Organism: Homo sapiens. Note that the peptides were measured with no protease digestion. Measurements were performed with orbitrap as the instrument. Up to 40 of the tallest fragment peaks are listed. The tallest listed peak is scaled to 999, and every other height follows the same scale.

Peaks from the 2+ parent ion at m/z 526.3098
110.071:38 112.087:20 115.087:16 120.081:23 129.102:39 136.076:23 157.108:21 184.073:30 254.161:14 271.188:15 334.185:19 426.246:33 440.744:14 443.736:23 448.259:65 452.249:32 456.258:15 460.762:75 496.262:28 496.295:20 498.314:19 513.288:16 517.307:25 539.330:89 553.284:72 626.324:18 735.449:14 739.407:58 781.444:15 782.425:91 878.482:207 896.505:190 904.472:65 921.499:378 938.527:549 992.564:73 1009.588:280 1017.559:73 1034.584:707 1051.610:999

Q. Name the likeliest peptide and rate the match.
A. RRAEGPPRL, confident

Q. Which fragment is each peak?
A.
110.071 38 ?
112.087 20 R-17 immonium
115.087 16 ?
120.081 23 ?
129.102 39 ?
136.076 23 ?
157.108 21 ?
184.073 30 ?
254.161 14 ?
271.188 15 ?
334.185 19 b6^2+
426.246 33 ?
440.744 14 ?
443.736 23 ?
448.259 65 y8^2+
452.249 32 b8-17^2+
456.258 15 ?
460.762 75 b8^2+
496.262 28 b4-17
496.295 20 ?
498.314 19 ?
513.288 16 b4
517.307 25 precursor-18^2+
539.330 89 y5
553.284 72 b5-17
626.324 18 ?
735.449 14 ?
739.407 58 y7
781.444 15 ?
782.425 91 ?
878.482 207 y8-17
896.505 190 ?
904.472 65 ?
921.499 378 ?
938.527 549 ?
992.564 73 ?
1009.588 280 ?
1017.559 73 ?
1034.584 707 ?
1051.610 999 precursor

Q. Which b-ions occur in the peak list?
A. b4, b6 and b8.